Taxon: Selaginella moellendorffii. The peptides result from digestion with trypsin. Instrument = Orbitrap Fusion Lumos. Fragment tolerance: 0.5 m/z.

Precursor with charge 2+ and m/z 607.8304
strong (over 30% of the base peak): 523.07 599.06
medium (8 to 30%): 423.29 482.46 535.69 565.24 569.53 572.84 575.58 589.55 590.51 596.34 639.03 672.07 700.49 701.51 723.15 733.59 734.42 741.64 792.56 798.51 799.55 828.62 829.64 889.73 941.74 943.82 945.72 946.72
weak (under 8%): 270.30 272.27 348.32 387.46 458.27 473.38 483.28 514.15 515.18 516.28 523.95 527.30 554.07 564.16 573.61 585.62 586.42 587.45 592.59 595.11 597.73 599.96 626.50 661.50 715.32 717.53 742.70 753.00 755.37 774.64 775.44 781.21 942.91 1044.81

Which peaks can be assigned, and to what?
272.27 [y2], 482.46 [y4], 569.53 [y5], 626.50 [y6], 741.64 [y7], 798.51 [y8], 945.72 [y9], 1044.81 [y10], 523.07 [y10++], 270.30 [b3], 589.55 [b6], 733.59 [b8], 943.82 [b10], 599.06 [p-H2O++], 483.28 [y4 isotope], 742.70 [y7 isotope], 799.55 [y8 isotope], 946.72 [y9 isotope]

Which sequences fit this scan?
AVVFGDGSPLPR - 0.99

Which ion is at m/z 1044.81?
At m/z 1044.81 the ion is y10, which denotes the last 10 residues (VFGDGSPLPR), charge 1+.

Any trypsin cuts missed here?
No missed cleavages.

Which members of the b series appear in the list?
b3, b6, b8 and b10.

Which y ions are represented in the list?
y2, y4, y5, y6, y7, y8, y9 and y10.